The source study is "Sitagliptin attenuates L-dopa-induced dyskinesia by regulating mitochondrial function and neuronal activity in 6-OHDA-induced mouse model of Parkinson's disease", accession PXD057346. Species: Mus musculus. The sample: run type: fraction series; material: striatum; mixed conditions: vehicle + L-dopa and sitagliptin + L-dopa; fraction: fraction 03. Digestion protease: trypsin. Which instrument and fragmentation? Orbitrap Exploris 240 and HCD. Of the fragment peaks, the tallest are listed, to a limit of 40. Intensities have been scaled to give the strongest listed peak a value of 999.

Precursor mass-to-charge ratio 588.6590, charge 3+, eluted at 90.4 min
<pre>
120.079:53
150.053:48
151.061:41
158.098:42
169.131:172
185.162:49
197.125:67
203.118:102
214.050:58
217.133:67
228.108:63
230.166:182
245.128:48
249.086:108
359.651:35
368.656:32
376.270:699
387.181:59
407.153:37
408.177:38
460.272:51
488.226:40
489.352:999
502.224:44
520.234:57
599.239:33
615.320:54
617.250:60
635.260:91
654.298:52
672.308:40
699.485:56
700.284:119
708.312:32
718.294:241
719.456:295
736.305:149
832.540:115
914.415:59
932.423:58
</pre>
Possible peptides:
#1 TM(ox)TGLDTPVLMVIK(tmt), probability 0.99
Modifications: oxidation on M2 and a TMT 6/10/11-plex tag on K14 | Neutral mass: 1762.955 Da
Matched peaks: PV-CO internal 169.13, PV internal 197.13, LM-CO internal 217.13, whole tag 230.17, LM internal 245.13, b2 249.09, y1 376.27, TGLD internal 387.18, b4 407.15, y2 489.35, b5-H2O 502.22, b5 520.23, b6-H2O 617.25, b6 635.26, b7-CH4SO 672.31, a7 708.31, b7-H2O 718.29, y4 719.46, b7 736.31, y5 832.54, b9-H2O 914.42, b9 932.42